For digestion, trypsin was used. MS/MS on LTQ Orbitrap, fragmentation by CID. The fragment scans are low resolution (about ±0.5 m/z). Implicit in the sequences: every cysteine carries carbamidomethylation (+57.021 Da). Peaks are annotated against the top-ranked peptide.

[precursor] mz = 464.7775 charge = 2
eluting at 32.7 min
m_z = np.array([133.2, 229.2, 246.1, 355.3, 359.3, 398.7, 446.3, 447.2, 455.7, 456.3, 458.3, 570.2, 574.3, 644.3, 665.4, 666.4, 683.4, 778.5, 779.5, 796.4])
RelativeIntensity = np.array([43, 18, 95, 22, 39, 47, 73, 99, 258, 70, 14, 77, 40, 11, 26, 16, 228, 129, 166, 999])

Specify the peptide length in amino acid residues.
The peptide has 8 residues.

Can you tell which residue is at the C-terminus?
Asparagine (N)

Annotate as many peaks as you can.
796.4 is b7, 455.7 is p-18(2+), 683.4 is b6, 779.5 is b7-17, 778.5 is b7-18, 246.1 is y2, 570.2 is b5, 133.2 is y1, 574.3 is y5, 359.3 is y3, 665.4 is b6-18, 355.3 is b3, 229.2 is y2-17

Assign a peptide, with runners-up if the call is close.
{"QLINTLLN": "99%"}

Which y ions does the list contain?
y1, y2, y3 and y5.

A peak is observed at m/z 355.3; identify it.
Assignment for m/z 355.3: b3, i.e. the first 3 residues (QLI), charge 1+.

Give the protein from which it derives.
Phototropin-2 (PHOT2, P93025), residues 835 to 842; it is shared, with other genes numbering 1.

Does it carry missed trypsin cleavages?
Zero.